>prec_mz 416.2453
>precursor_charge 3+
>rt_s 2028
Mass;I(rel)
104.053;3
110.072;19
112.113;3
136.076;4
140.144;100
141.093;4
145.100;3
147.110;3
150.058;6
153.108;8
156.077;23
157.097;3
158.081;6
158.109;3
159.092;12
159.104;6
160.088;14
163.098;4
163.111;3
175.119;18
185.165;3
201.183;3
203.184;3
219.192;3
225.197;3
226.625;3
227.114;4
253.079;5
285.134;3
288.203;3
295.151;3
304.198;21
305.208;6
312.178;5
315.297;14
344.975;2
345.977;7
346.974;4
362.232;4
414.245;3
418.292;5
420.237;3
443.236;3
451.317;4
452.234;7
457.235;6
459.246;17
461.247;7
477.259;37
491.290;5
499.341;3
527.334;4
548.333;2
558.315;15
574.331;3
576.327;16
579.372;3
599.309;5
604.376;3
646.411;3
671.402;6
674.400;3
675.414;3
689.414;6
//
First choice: (+304.21)-GDVLVFHR
Conf.: confident, 99%
Elemental formula: C50[13C]7H91N16[15N]O14; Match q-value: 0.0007; Protein match: Peptidyl-glycine alpha-amidating monooxygenase (C7M84_013243, A0A3R7PEN0); Location: 434-441; Organism: Penaeus vannamei
Fragment assignments: {"imm(H)": 110.07, "y1": 175.12, "y2-NH3": 295.15, "y2": 312.18, "b1": 362.23, "y3": 459.25, "b2": 477.26, "a3": 548.33, "y4": 558.32, "b3": 576.33, "y5": 671.40, "b4": 689.41}

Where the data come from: Material from Penaeus vannamei was analysed. Digestion of the proteins employed trypsin. The experiment used Q Exactive HF as its mass spectrometer.